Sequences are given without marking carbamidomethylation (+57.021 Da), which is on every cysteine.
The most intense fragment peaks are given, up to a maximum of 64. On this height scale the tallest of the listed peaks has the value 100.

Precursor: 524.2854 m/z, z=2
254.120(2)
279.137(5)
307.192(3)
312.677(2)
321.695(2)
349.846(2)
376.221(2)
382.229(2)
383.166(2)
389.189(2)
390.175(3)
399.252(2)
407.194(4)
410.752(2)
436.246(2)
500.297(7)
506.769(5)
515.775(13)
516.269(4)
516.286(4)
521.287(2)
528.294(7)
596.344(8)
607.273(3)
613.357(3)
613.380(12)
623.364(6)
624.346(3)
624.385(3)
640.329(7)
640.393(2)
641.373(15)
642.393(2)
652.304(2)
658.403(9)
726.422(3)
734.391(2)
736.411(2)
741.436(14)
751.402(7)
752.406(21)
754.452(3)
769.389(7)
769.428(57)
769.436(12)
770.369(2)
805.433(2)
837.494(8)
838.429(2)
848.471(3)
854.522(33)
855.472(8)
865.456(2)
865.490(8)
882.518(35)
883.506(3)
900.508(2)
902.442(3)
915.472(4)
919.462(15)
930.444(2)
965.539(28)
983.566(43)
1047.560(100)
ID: KNRELQLM[Oxidation] (prob. 50%); alternatively KNRELQIM[Oxidation] (prob. 50%)
Neutral mass: 1046.556 Da
Peak identities (top candidate): 279.137 -> y2, 407.194 -> y3, 805.433 -> y6, 919.462 -> y7, 399.252 -> b3, 528.294 -> b4, 641.373 -> b5, 769.428 -> b6, 882.518 -> b7, 390.175 -> y3-17, 855.472 -> y7-64, 902.442 -> y7-17, 623.364 -> b5-18, 624.346 -> b5-17, 312.677 -> b5-17^2+, 752.406 -> b6-17, 376.221 -> b6-18^2+, 865.490 -> b7-17, 500.297 -> a4, 613.380 -> a5, 741.436 -> a6, 854.522 -> a7, 515.775 -> parent-17^2+, 1047.560 -> parent

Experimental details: Organism of origin: Arabidopsis thaliana. Proteins were cut into peptides with chymotrypsin.